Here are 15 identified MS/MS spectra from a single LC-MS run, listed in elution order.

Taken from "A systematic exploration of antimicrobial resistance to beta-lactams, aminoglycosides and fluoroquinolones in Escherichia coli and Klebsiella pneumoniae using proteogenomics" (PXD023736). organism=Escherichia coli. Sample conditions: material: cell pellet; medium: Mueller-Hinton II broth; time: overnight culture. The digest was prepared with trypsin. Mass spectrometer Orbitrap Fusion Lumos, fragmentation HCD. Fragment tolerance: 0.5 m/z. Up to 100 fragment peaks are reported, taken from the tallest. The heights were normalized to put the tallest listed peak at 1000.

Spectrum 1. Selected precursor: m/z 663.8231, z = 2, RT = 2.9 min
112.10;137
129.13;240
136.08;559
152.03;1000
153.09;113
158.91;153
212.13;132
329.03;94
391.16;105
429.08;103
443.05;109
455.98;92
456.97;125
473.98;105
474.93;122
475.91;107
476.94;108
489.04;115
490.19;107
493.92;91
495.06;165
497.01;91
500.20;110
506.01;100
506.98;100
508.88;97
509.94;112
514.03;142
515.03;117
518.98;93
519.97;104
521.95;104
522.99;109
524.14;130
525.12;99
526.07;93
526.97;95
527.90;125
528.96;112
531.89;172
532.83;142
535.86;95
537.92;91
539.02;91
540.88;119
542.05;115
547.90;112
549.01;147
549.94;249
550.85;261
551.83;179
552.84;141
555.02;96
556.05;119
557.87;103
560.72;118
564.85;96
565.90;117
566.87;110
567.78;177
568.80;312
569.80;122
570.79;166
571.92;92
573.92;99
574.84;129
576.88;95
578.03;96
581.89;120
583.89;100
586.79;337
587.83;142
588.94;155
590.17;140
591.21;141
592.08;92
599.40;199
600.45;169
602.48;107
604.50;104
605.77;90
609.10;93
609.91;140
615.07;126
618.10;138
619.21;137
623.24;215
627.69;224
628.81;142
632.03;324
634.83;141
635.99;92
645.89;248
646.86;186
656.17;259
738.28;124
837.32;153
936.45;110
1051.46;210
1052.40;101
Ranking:
  M[Oxidation]KDVVDKC[Carbamidomethyl]STK	90%
Identified fragments: y4 at 495.06 | y5 at 623.24 | y6 at 738.28 | y7 at 837.32 | y8 at 936.45 | y9 at 1051.46 | b3 at 391.16 | b4 at 490.19 | y9 13C at 1052.40

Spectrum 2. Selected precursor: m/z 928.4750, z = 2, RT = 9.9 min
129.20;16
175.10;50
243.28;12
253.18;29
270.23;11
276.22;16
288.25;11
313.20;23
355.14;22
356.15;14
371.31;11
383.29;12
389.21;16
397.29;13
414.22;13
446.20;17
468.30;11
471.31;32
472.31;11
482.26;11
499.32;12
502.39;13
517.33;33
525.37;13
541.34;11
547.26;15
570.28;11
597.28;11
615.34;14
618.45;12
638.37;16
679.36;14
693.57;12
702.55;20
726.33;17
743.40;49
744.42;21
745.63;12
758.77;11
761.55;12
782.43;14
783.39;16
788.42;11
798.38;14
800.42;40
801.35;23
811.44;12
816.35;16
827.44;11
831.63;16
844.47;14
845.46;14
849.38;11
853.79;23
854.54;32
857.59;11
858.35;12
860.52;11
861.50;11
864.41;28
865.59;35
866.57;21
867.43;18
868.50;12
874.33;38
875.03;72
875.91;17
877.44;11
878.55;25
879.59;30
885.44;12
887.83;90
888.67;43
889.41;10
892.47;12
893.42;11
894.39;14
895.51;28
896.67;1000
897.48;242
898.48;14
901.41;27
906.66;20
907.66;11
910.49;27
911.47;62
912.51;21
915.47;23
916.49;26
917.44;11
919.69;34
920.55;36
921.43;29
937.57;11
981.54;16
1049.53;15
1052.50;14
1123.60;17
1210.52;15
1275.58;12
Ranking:
  IRTQM[Oxidation]SAAHTPEQITR	90%
Identified fragments: y1 at 175.10 | y4 at 517.33 | y6 at 743.40 | b2-NH3 at 253.18 | a4 at 471.31 | p-H2O++ at 919.69 | y6 13C at 744.42

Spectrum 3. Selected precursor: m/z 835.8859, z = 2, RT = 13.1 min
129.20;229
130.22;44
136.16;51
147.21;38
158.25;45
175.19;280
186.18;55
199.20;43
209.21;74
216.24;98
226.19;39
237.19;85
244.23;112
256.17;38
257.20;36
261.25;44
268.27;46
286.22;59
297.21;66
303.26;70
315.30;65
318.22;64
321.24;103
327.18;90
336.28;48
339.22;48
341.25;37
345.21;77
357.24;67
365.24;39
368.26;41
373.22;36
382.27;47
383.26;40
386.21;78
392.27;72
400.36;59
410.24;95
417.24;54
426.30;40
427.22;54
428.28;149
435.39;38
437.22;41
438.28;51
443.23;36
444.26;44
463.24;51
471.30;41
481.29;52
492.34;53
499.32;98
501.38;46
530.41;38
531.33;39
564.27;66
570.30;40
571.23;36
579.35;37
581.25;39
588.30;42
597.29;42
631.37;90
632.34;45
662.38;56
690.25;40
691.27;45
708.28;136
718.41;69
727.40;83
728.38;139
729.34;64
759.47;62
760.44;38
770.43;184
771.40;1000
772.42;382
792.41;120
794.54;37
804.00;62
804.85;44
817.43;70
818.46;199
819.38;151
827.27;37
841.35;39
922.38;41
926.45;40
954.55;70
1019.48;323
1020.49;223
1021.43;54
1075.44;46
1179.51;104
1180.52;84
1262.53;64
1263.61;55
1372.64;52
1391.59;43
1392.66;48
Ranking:
  SKEM[Oxidation]C[Carbamidomethyl]PYQTLNQR	99%
Identified fragments: y1 at 175.19 | y2 at 303.26 | y3 at 417.24 | y4 at 530.41 | y5 at 631.37 | y6 at 759.47 | y7 at 922.38 | y8 at 1019.48 | y9 at 1179.51 | y11++ at 728.38 | y12++ at 792.41 | b2 at 216.24 | b3 at 345.21 | b4 at 492.34 | y2-NH3 at 286.22 | b2-NH3 at 199.20 | b3-H2O at 327.18 | immonium Y at 136.16 | y5 13C at 632.34 | y6 13C at 760.44 | y8 13C at 1020.49 | y9 13C at 1180.52

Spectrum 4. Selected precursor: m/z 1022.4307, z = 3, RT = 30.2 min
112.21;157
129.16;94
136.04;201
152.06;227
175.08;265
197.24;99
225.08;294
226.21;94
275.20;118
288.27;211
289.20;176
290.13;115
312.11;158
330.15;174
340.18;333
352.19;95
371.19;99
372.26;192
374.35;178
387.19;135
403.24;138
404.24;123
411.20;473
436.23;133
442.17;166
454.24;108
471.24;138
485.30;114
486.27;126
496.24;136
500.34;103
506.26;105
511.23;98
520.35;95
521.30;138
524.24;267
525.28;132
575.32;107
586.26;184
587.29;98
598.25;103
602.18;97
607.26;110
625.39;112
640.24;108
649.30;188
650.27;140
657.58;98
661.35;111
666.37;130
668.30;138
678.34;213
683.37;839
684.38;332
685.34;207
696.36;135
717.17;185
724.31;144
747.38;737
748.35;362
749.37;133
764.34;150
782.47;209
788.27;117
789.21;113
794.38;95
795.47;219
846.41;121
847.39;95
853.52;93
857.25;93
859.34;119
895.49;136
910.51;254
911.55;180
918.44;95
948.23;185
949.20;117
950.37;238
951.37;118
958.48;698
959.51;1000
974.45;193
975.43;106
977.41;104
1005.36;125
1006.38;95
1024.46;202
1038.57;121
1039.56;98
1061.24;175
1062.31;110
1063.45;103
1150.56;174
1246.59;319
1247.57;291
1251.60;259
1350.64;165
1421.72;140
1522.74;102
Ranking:
  SC[Carbamidomethyl]GHC[Carbamidomethyl]DAC[Carbamidomethyl]ISGNQINC[Carbamidomethyl]EQGAVPTIM[Oxidation]NR	99%
Identified fragments: y1 at 175.08 | y3 at 436.23 | y6 at 747.38 | y6++ at 374.35 | y7 at 846.41 | y9 at 974.45 | y17++ at 959.51 | b4 at 442.17 | b5 at 602.18 | b6 at 717.17 | b7 at 788.27 | b8 at 948.23 | b9 at 1061.24 | b13++ at 724.31 | y6 13C at 748.35 | b8 13C at 949.20 | y9 13C at 975.43 | b9 13C at 1062.31

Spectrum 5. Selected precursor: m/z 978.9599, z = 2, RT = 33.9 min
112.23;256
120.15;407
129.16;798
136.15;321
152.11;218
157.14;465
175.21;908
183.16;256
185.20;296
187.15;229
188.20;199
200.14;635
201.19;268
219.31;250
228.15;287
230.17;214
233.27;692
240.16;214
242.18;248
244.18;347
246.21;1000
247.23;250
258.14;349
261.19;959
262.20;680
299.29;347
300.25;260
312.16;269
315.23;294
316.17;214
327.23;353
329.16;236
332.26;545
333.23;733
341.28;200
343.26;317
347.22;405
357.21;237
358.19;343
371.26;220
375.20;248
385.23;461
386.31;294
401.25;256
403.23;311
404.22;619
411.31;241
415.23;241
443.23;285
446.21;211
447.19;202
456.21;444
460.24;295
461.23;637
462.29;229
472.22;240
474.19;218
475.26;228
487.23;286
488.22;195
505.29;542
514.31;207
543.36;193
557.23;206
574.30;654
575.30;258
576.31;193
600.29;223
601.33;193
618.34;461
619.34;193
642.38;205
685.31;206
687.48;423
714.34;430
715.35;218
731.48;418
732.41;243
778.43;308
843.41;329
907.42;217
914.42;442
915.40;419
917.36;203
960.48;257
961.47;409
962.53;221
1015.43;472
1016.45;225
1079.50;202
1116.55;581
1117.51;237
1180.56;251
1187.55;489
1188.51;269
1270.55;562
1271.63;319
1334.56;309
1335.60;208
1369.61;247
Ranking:
  LFAQVM[Oxidation]ATTAEGM[Oxidation]VNDAR	99%
Identified fragments: y1 at 175.21 | y2 at 246.21 | y4 at 475.26 | y5 at 574.30 | y7 at 778.43 | y8 at 907.42 | y10 at 1079.50 | y11 at 1180.56 | b2 at 261.19 | b3 at 332.26 | b4 at 460.24 | y1-H2O at 157.14 | y2-H2O at 228.15 | y9-H2O at 960.48 | b4-NH3 at 443.23 | a2 at 233.27 | immonium F at 120.15 | y5 13C at 575.30

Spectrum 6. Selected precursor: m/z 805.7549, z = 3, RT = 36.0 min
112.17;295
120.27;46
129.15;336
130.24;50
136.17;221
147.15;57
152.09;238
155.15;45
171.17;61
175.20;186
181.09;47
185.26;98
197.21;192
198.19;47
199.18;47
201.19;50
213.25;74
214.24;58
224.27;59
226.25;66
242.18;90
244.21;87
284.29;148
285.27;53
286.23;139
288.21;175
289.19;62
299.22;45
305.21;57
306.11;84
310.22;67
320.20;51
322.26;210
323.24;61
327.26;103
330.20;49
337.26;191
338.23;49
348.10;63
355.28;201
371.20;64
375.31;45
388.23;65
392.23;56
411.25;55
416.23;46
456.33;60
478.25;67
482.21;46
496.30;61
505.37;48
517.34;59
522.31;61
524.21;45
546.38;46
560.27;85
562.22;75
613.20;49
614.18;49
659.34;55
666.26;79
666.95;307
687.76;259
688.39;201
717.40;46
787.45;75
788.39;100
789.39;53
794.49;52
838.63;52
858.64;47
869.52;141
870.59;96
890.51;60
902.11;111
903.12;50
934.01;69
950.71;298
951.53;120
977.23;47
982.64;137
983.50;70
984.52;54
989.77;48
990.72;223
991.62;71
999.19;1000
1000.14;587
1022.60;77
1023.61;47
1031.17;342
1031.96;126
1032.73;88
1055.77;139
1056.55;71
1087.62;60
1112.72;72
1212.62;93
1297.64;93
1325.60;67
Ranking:
  KLIPPSQTFPRPAPM[Oxidation]SEAEFR	90%
Identified fragments: y1 at 175.20 | y2 at 322.26 | y4 at 522.31 | y15++ at 890.51 | y16++ at 934.01 | y18++ at 1031.17 | y18+++ at 687.76 | y19++ at 1087.62 | b2 at 242.18 | b3 at 355.28 | b15+++ at 560.27 | y2-NH3 at 305.21 | b2-H2O at 224.27 | b3-H2O at 337.26 | a3 at 327.26 | y17++ or y8 at 982.64 | immonium F at 120.27

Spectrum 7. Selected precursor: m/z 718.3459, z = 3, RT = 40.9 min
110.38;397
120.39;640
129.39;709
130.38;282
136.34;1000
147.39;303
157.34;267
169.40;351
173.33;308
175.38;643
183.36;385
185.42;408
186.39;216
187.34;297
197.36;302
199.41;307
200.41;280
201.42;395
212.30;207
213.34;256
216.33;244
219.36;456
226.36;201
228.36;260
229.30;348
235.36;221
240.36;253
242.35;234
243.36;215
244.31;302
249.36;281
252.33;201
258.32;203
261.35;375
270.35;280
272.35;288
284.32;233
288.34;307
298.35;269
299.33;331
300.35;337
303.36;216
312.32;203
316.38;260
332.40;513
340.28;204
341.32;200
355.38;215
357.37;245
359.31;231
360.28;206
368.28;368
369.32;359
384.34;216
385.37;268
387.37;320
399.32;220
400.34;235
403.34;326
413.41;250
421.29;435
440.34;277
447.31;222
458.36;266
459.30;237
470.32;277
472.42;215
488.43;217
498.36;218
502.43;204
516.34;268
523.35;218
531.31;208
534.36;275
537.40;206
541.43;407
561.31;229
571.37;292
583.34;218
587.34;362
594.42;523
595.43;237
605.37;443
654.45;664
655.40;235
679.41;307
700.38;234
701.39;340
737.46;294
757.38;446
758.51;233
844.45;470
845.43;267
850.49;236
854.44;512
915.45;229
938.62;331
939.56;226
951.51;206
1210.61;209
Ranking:
  [Acetyl]-TQPMPGKPAEDAENELDIR	90%
Identified fragments: y1 at 175.38 | y2 at 288.34 | y3 at 403.34 | y4 at 516.34 | b2 at 272.35 | b6 at 654.45 | b8++ at 440.34 | y2-H2O at 270.35 | y3-H2O at 385.37 | a2 at 244.31 | b6 13C at 655.40

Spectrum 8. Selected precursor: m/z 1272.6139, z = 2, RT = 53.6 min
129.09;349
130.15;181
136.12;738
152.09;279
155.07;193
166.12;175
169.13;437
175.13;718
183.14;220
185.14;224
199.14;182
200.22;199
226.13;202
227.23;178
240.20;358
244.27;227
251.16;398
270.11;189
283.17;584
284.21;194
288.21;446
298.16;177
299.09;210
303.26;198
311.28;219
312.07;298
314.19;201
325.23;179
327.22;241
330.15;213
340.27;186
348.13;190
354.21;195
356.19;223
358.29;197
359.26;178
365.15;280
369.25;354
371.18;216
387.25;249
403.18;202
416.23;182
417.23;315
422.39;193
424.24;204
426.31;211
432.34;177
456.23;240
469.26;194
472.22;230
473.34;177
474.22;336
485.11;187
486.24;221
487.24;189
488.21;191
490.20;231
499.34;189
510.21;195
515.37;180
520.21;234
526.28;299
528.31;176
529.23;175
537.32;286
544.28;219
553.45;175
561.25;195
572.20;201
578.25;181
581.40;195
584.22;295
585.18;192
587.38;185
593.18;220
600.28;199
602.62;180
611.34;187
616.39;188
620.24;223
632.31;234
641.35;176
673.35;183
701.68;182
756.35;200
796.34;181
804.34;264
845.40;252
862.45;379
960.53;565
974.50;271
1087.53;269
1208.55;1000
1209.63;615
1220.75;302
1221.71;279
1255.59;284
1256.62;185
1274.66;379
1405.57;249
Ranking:
  IHNGDM[Oxidation]QQTVFGILGINEEEQR	90%
Identified fragments: y1 at 175.13 | y2 at 303.26 | y3 at 432.34 | y4 at 561.25 | y6 at 804.34 | y8 at 974.50 | y9 at 1087.53 | b2 at 251.16 | b3 at 365.15 | b4 at 422.39 | b5 at 537.32 | y4-NH3 at 544.28 | b3-NH3 at 348.13 | b5-NH3 at 520.21

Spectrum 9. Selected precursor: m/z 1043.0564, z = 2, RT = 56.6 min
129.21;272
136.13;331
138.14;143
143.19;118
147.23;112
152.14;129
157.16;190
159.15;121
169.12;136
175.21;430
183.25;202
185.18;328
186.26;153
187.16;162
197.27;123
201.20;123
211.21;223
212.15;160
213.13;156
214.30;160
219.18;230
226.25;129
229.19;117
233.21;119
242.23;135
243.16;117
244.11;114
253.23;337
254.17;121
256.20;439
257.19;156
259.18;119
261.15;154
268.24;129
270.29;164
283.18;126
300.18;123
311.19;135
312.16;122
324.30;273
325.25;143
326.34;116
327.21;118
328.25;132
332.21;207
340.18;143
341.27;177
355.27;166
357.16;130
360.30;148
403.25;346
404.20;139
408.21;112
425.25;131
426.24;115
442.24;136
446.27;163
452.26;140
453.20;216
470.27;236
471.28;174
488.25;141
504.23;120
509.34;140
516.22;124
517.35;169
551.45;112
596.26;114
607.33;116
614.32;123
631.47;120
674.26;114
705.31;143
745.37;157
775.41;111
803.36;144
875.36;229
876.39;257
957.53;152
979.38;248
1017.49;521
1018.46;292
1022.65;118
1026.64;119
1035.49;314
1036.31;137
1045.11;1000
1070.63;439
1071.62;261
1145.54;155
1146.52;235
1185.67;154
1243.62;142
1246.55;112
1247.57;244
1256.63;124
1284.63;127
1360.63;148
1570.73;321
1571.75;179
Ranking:
  AIAM[Oxidation]LPILTGNVGISGGNSGAR	99%
Identified fragments: y1 at 175.21 | y5 at 504.23 | y8 at 705.31 | y10 at 875.36 | y13 at 1145.54 | y14 at 1246.55 | b2 at 185.18 | b3 at 256.20 | b4 at 403.25 | b5 at 516.22 | y2-NH3 at 229.19 | y11-NH3 at 957.53 | a2 or y1-H2O at 157.16 | a5 or y11++ at 488.25

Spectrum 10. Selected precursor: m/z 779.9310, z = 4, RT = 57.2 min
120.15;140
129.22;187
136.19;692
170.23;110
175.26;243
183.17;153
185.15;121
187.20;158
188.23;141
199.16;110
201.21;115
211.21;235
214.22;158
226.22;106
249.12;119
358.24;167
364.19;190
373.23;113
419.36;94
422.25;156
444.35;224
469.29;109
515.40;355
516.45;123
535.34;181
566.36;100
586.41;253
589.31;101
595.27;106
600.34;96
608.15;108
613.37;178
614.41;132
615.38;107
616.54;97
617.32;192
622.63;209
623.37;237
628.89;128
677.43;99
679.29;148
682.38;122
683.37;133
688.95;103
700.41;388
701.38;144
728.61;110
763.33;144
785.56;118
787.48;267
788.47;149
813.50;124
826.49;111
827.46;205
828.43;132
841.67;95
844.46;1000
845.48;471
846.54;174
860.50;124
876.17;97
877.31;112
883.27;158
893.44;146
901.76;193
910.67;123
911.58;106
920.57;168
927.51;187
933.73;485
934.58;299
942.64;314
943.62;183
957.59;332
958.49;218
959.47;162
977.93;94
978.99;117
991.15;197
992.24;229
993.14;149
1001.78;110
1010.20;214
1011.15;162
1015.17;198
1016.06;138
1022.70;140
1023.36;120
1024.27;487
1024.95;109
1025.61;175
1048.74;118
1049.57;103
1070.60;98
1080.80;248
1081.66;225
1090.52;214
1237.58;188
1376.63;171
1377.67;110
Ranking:
  IPAHM[Oxidation]IIIASHRPDITTYLLGSNAAAVVR	99%
Identified fragments: y1 at 175.26 | y3 at 373.23 | y3++ at 187.20 | y4 at 444.35 | y5 at 515.40 | y6 at 586.41 | y7 at 700.41 | y8 at 787.48 | y9 at 844.46 | y10 at 957.59 | y11 at 1070.60 | b2 at 211.21 | b4 at 419.36 | b5 at 566.36 | b15++ at 841.67 | b17++ at 942.64 | b18++ at 1024.27 | b19++ at 1080.80 | y9-H2O at 826.49 | y9-NH3 at 827.46 | b17-H2O++ at 933.73 | a2 at 183.17 | y7-NH3 or b18+++ at 683.37 | immonium Y at 136.19 | y5 13C at 516.45 | y7 13C at 701.38 | y8 13C at 788.47 | y9-NH3 13C at 828.43 | y9 13C at 845.48 | y10 13C at 958.49

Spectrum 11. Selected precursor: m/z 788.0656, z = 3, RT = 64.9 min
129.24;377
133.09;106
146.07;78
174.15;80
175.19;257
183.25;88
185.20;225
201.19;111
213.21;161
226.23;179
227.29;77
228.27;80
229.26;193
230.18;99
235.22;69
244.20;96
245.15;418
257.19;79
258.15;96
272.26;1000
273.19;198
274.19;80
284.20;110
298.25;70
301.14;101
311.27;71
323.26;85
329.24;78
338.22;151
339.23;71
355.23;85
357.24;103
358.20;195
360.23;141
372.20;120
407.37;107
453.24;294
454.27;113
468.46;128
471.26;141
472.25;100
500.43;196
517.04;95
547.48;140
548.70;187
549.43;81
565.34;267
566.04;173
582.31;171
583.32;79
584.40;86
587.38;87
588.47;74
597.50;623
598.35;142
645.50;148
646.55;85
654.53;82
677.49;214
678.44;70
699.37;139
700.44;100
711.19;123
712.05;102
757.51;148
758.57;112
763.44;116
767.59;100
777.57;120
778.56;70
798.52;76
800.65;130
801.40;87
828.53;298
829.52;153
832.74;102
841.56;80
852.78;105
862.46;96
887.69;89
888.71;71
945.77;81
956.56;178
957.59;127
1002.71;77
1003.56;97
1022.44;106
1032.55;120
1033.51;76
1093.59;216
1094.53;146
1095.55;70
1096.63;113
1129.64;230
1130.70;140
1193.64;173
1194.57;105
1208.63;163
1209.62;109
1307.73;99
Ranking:
  [Gln->pyro-Glu]-QLLDEVQSIC[Carbamidomethyl]PPHVTIM[Oxidation]QVR	99%
Identified fragments: y1 at 175.19 | y4 at 549.43 | y6 at 763.44 | y7 at 862.46 | y8++ at 500.43 | y9 at 1096.63 | y10 at 1193.64 | y10++ at 597.50 | y11++ at 677.49 | y13++ at 777.57 | y14++ at 841.56 | b3 at 338.22 | b4 at 453.24 | b5 at 582.31 | b14++ at 800.65 | y2-NH3 at 257.19 | b5-NH3 at 565.34 | b4 13C at 454.27 | b5 13C at 583.32 | y10 13C at 1194.57

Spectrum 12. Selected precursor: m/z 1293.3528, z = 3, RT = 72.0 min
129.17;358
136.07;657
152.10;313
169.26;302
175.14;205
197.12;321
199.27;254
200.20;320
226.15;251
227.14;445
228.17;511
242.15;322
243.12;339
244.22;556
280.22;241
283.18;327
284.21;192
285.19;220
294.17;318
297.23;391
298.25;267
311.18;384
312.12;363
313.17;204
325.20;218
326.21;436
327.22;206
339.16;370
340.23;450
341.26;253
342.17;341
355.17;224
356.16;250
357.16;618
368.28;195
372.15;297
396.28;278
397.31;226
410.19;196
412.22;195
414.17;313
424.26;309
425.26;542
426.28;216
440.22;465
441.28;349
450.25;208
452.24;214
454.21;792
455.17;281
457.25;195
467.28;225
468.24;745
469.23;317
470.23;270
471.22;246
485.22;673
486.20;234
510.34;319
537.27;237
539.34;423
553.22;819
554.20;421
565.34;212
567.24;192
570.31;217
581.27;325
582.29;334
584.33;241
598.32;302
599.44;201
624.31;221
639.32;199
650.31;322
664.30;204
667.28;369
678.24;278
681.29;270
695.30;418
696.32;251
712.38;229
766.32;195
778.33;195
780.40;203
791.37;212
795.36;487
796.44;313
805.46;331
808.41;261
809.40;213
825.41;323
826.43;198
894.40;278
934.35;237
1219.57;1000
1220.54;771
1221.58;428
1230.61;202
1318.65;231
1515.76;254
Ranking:
  AGLNEINLPELQAGSSIM[Oxidation]PAKVNPVVPEVVNQVC[Carbamidomethyl]FK	90%
Identified fragments: y2 at 294.17 | y3 at 454.21 | y4 at 553.22 | y5 at 681.29 | y6 at 795.36 | y7 at 894.40 | y10 at 1219.57 | y11 at 1318.65 | y21+++ at 791.37 | b3 at 242.15 | b4 at 356.16 | b5 at 485.22 | b6 at 598.32 | b7 at 712.38 | b8 at 825.41 | y5-NH3 at 664.30 | y6-NH3 at 778.33 | b4-NH3 at 339.16 | b5-H2O at 467.28 | b5-NH3 at 468.24 | b6-NH3 at 581.27 | b7-NH3 at 695.30 | b8-NH3 at 808.41 | a5 at 457.25 | a6 at 570.31 | b2 or y1-H2O at 129.17 | y3 13C at 455.17 | b5-NH3 13C at 469.23 | b5 13C at 486.20 | y6 13C at 796.44 | b8 13C at 826.43 | y10 13C at 1220.54

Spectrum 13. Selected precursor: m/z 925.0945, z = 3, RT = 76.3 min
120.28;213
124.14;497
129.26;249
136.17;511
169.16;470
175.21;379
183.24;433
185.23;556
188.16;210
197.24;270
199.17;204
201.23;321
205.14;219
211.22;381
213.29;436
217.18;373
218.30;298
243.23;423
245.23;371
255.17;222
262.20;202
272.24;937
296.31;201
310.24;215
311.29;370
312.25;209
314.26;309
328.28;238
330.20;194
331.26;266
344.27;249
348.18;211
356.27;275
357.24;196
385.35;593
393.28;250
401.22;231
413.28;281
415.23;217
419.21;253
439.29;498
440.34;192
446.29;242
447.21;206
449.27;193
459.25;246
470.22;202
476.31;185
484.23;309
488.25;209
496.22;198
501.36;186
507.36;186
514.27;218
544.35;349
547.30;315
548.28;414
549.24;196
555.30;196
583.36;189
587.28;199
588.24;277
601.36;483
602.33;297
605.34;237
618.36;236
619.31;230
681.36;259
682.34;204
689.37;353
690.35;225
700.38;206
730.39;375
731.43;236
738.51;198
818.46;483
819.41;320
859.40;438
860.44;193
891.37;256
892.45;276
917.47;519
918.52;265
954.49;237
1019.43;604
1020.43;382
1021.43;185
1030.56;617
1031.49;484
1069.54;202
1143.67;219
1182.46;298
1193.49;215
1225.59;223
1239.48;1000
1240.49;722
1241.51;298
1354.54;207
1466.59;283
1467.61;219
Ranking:
  GM[Oxidation]PFVAEAM[Oxidation]EVLGGIGYC[Carbamidomethyl]EESELPR	90%
Identified fragments: y1 at 175.21 | y2 at 272.24 | y3 at 385.35 | y4 at 514.27 | y5 at 601.36 | y6 at 730.39 | y7 at 859.40 | y8 at 1019.43 | y9 at 1182.46 | y10 at 1239.48 | y13 at 1466.59 | b2 at 205.14 | b4 at 449.27 | b5 at 548.28 | y2-NH3 at 255.17 | y5-H2O at 583.36 | immonium Y at 136.17 | b5 13C at 549.24 | y7 13C at 860.44 | y8 13C at 1020.43 | y10 13C at 1240.49 | y13 13C at 1467.61

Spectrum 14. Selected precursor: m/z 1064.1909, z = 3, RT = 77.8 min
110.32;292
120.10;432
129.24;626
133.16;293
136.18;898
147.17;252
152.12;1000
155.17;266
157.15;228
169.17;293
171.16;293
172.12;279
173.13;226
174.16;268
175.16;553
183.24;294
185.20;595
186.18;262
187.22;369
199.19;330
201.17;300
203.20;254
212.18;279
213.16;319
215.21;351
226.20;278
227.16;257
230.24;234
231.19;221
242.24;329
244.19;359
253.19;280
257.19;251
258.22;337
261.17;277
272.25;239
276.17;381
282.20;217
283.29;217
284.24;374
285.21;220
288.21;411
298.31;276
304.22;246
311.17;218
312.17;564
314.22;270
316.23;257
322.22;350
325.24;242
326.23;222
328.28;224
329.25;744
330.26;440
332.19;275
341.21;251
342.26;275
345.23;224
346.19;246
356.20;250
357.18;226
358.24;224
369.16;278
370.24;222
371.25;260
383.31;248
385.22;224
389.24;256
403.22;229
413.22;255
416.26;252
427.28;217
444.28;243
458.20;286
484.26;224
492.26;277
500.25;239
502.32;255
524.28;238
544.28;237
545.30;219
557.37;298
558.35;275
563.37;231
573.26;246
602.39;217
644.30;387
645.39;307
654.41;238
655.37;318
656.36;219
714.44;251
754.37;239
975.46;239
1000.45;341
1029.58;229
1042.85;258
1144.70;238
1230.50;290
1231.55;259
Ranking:
  ALHDSFGIEVGTM[Oxidation]TTIHAYTGTQSLVDGPR	90%
Identified fragments: y1 at 175.16 | y2 at 272.25 | y3 at 329.25 | y4 at 444.28 | y10 at 1029.58 | y18+++ at 655.37 | b2 at 185.20 | b3 at 322.22 | b5 at 524.28 | b3-H2O at 304.22 | a2 or y1-H2O at 157.15 | immonium F at 120.10 | immonium Y at 136.18

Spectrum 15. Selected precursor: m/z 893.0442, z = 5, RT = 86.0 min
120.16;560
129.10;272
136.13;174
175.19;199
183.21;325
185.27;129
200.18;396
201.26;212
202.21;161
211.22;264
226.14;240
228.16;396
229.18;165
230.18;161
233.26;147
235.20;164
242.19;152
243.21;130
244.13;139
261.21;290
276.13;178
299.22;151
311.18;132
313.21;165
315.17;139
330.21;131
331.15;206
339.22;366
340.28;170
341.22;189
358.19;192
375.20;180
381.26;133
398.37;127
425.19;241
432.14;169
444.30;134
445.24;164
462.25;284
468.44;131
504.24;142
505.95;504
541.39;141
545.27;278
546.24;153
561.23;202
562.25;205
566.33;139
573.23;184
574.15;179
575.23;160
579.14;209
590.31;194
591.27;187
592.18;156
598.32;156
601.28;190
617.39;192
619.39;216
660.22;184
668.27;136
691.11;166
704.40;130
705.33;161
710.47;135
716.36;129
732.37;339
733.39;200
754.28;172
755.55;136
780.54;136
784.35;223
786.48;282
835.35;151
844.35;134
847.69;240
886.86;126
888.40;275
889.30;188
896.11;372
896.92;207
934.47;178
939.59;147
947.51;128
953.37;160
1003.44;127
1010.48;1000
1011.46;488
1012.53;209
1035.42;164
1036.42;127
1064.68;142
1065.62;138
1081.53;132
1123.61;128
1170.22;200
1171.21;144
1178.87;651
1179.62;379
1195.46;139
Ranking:
  TTNDM[Oxidation]PIVDPQGFDALNLFPLQINPHFTNALPEGHKGETR	90%
Identified fragments: y1 at 175.19 | y2 at 276.13 | y4 at 462.25 | y5 at 590.31 | y7 at 784.35 | y9 at 1010.48 | y9++ at 505.95 | y10 at 1123.61 | y16++ at 896.11 | y21++ at 1178.87 | b4 at 432.14 | b5 at 579.14 | b8 at 888.40 | b9 at 1003.44 | b5-H2O at 561.23 | b5-NH3 or y10++ at 562.25 | immonium F at 120.16 | b8 13C at 889.30 | y9 13C at 1011.46